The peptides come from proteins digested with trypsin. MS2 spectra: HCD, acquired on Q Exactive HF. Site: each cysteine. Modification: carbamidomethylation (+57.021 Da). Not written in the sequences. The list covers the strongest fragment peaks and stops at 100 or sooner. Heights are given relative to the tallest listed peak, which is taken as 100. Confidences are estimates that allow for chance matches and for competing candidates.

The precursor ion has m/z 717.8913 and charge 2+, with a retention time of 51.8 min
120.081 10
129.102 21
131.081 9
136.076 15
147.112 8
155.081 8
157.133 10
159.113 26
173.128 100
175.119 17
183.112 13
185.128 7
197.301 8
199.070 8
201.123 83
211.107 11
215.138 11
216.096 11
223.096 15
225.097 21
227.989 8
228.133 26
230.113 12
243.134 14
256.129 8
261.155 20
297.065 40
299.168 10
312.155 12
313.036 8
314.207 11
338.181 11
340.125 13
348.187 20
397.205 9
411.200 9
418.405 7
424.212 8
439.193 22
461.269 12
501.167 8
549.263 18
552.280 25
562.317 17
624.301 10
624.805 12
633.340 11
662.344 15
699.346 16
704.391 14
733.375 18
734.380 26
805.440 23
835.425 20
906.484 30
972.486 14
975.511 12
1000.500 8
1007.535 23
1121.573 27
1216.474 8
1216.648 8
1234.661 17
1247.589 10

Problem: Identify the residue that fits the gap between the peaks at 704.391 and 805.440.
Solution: Subtraction gives 101.049, which matches the residue mass of threonine (T) (101.048).

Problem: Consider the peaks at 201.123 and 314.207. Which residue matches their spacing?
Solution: Gap: 113.084 | Match: leucine or isoleucine (L/I) | Residue mass: 113.084

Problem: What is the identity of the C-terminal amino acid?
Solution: K, lysine.

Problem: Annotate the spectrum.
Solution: y1 at 147.112; y2 at 261.155; y3 at 348.187; y4 at 461.269; y5 at 562.317; y7 at 704.391; y8 at 805.440; y9 at 906.484; y10 at 1007.535; y11 at 1121.573; y12 at 1234.661; b2 at 201.123; b3 at 314.207; y1-H2O at 129.102; y12-H2O at 1216.648; b2-H2O at 183.112; a2 at 173.128; internal TL at 215.138; internal NT at 216.096; internal LN at 228.133

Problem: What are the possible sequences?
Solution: {"TVLNTTTAATLSNK": "99%"}

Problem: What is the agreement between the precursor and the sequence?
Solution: By calculation the m/z is 717.8936, which means an error of -3.2 ppm.

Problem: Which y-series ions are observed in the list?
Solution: y1, y2, y3, y4, y5, y7, y8, y9, y10, y11 and y12.